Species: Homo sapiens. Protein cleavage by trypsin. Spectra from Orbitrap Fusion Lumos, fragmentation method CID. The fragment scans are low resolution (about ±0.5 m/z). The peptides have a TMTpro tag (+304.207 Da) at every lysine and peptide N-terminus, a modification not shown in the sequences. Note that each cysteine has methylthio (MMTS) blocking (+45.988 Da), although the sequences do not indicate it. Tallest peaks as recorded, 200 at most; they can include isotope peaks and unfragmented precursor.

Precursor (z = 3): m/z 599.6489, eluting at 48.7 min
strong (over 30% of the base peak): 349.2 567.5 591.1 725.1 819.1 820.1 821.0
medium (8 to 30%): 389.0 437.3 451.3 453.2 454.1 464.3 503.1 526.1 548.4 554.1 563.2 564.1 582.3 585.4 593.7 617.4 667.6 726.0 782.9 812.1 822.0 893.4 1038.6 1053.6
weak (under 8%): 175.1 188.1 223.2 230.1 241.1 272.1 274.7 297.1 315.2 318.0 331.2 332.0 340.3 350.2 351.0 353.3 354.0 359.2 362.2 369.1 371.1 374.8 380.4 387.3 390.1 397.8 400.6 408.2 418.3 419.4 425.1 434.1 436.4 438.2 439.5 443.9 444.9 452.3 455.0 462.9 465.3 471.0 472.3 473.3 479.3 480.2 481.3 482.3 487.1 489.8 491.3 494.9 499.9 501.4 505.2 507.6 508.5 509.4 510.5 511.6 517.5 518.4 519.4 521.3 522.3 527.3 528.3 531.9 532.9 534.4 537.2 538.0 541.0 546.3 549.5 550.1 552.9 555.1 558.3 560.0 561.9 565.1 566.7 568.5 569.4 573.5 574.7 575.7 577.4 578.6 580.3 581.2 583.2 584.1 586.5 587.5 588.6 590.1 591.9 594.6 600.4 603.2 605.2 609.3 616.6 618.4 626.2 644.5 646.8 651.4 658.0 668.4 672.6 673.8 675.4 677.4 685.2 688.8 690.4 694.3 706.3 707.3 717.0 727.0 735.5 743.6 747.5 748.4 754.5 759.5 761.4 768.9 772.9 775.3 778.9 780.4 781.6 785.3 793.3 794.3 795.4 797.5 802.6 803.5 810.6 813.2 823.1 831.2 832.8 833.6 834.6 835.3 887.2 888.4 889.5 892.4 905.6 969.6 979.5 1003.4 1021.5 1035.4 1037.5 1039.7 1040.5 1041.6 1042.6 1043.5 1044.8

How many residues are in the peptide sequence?
The peptide is 13 residues long.

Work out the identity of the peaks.
349.2 (y3), 350.2 (y3 13C), 389.0 (b4++ or y7-NH3++), 453.2 (b5++), 464.3 (y4), 465.3 (y4 13C), 503.1 (b6++), 667.6 (b9++), 725.1 (b10++), 812.1 (b12++), 905.6 (b5)

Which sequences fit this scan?
ISRDEVSLEDSSR
Confidence in the match: 99%

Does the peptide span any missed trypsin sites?
Yes, 1; the enzyme did not cut after R3.